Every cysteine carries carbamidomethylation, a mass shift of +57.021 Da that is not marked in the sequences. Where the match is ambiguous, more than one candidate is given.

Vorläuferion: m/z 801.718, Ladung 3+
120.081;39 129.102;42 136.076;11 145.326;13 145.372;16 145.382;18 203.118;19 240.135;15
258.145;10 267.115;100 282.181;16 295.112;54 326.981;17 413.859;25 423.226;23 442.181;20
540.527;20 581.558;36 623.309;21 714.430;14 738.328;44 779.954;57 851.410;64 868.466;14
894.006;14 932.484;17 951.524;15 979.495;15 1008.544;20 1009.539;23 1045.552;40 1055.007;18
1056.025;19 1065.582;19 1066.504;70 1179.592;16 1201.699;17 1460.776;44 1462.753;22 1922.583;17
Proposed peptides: {"M(+15.99)FFEDEKPALLSQIDAEFEK": "fairly confident, 90%"}
Modified residues: oxidation on M1 | Chemical formula: C109H163N23O36S | Calculated monoisotopic mass: 2402.1352 Da | Backbone bonds with an ion: 9 of 19 | Taxon: Homo sapiens | Precursor neutral mass: 2402.132 Da
Labelled peaks: {"y3+": 423.226, "y5+": 623.309, "y6+": 738.328, "y7+": 851.410, "y9+": 1066.504, "y10+": 1179.592, "y13+": 1460.776, "y18++": 1055.007, "b2+": 295.112, "b3+": 442.181, "y1-H2O+": 129.102, "y2-H2O+": 258.145, "a2+": 267.115, "int(PAL)": 282.181, "imm. F": 120.081}

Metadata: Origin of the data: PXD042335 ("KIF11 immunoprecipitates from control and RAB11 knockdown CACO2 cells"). The biological material was derived from Homo sapiens. Experimental condition: strain: Caco2; material: cell lysate immunoprecipitate; genotype: control; treatment: anti-KIF11 immunoprecipitation. Enzymatic digestion was performed using trypsin. Precursors were fragmented using HCD; instrument: Q Exactive HF.